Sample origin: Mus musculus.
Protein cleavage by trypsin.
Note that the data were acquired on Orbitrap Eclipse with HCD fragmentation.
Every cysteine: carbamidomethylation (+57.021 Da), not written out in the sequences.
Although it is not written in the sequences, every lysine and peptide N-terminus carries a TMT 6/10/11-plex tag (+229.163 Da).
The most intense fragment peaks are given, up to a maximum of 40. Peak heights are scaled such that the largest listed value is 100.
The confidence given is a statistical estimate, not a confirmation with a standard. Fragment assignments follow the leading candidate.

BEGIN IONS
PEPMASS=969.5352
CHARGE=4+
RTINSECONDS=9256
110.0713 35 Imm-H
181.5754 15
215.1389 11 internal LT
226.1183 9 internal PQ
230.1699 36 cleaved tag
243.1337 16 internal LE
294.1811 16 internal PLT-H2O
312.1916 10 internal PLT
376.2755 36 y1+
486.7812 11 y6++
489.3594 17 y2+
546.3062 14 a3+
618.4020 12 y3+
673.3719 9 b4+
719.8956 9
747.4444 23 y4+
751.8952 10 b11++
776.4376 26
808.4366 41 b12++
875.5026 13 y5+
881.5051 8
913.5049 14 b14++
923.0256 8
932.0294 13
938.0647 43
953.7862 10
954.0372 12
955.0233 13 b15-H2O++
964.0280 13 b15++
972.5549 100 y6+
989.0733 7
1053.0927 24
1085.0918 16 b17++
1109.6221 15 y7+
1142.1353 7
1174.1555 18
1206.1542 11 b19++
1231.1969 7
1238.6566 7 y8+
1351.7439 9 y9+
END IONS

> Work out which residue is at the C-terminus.
That is lysine (K).

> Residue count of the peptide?
The peptide is 29 residues long.

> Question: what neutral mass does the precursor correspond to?
Evaluating 4 × (m/z − 1.00728) gives 3874.112 Da.

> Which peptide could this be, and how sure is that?
1. ENTVGM(+15.99)LRQEVLPLTLELEILEHPQEELK (near certain)

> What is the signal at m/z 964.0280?
For m/z 964.0280, the assignment is b15++: the first 15 residues (ENTVGMLRQEVLPLT), charge 2+.

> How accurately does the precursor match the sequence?
By calculation the m/z is 969.5365, which means an error of -1.3 ppm.

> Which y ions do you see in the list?
y1, y2, y3, y4, y5, y6, y7, y8 and y9.